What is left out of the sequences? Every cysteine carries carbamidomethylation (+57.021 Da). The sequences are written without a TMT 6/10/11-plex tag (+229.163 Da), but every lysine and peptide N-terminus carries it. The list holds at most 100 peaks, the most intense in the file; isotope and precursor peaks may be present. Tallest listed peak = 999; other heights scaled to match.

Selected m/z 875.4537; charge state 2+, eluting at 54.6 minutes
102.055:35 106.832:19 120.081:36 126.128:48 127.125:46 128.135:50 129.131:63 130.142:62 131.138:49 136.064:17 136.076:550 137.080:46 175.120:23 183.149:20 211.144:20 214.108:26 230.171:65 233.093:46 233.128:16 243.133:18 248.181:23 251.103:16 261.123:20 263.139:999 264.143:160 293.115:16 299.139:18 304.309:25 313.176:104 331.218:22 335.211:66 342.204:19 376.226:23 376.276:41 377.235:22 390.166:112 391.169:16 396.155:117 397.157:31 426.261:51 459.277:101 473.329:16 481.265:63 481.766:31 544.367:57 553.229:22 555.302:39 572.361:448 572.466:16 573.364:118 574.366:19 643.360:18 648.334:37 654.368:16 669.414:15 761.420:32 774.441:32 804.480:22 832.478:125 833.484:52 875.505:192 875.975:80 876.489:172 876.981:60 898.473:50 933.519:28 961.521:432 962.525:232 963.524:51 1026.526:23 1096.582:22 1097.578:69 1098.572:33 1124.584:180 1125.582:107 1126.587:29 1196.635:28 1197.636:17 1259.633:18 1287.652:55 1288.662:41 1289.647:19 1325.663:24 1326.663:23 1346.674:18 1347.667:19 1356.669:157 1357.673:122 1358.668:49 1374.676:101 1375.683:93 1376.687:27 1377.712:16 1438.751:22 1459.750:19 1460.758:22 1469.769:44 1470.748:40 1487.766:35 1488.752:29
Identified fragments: 102.055 (imm E), 120.081 (imm F), 126.128 (tag reporter), 127.125 (tag reporter), 128.135 (tag reporter), 129.131 (tag reporter), 130.142 (tag reporter), 131.138 (tag reporter), 136.076 (imm Y), 137.080 (imm Y M+1), 183.149 (internal-LP-28), 211.144 (internal-LP), 230.171 (whole tag), 233.093 (internal-YS-18), 233.128 (internal-PY-28), 251.103 (internal-YS), 261.123 (internal-PY), 263.139 (y2), 264.143 (y2 M+1), 293.115 (internal-YE), 331.218 (b1), 376.226 (y3), 390.166 (internal-PYE), 391.169 (internal-PYE M+1), 459.277 (b2), 544.367 (a3), 553.229 (internal-PYEY), 572.361 (b3), 573.364 (b3 M+1), 574.366 (b3 M+2), 669.414 (b4), 804.480 (a5), 832.478 (b5), 833.484 (b5 M+1), 933.519 (a6), 961.521 (b6), 962.525 (b6 M+1), 963.524 (b6 M+2), 1096.582 (a7), 1124.584 (b7), 1125.582 (b7 M+1), 1126.587 (b7 M+2), 1287.652 (b8), 1288.662 (b8 M+1), 1356.669 (b9-18), 1357.673 (b9-18 M+1), 1358.668 (b9-18 M+2), 1374.676 (b9), 1375.683 (b9 M+1), 1376.687 (b9 M+2), 1470.748 (b10-17), 1487.766 (b10)
Plausible peptides:
* TQLPYEYYSLPF: 99%
Modifications: only the fixed ones | Calculated monoisotopic mass: 1748.8864 Da | Precursor mass error: +3.7 ppm | Matched intensity: 74% | Protein match: Transmembrane 9 superfamily member 4 (Tm9sf4, Q4KLL4) | Organism: Rattus norvegicus | Neutral mass: 1748.893 Da | Specificity: one end was not made by the enzyme | Stretches of unproven order: P11-F12

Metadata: Derived from Rattus norvegicus. Conditions of this sample: material: adenohypophysis; multiplexed conditions: negative control and GnRH (gonadorelin) treated. Cleavage enzyme: trypsin. Instrument = Q Exactive HF; fragmentation = HCD.